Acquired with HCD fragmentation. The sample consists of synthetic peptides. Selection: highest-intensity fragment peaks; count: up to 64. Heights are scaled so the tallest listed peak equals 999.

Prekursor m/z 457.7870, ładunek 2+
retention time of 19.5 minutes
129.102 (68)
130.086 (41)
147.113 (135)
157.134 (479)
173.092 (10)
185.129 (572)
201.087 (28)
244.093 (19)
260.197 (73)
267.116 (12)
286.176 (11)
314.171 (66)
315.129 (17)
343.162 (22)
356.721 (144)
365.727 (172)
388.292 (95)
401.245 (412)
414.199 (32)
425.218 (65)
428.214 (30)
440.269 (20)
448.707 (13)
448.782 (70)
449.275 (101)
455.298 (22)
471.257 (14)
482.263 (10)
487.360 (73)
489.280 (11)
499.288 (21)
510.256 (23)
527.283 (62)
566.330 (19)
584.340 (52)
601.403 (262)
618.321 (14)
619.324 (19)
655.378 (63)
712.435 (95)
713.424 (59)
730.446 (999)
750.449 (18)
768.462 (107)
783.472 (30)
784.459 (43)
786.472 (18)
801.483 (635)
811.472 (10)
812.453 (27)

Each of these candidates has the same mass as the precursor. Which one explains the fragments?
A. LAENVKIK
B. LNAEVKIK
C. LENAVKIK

It is A, LAENVKIK.

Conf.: firm
Fragment assignments:
- 129.102: y1-18
- 130.086: y1-17
- 147.113: y1
- 157.134: a2
- 173.092: int AE-28
- 185.129: b2
- 201.087: int AE
- 244.093: int EN
- 260.197: y2
- 286.176: a3
- 314.171: b3
- 315.129: int AEN
- 343.162: int ENV
- 356.721: y6-18^2
- 365.727: y6^2
- 388.292: y3
- 401.245: y7^2
- 414.199: int AENV
- 428.214: b4
- 448.782: p-18^2
- 449.275: p-17^2
- 455.298: int NVKI
- 471.257: int ENVK
- 487.360: y4
- 499.288: a5
- 510.256: b5-17
- 527.283: b5
- 601.403: y5
- 655.378: b6
- 712.435: y6-18
- 713.424: y6-17
- 730.446: y6
- 750.449: b7-18
- 768.462: b7
- 783.472: y7-18
- 784.459: y7-17
- 801.483: y7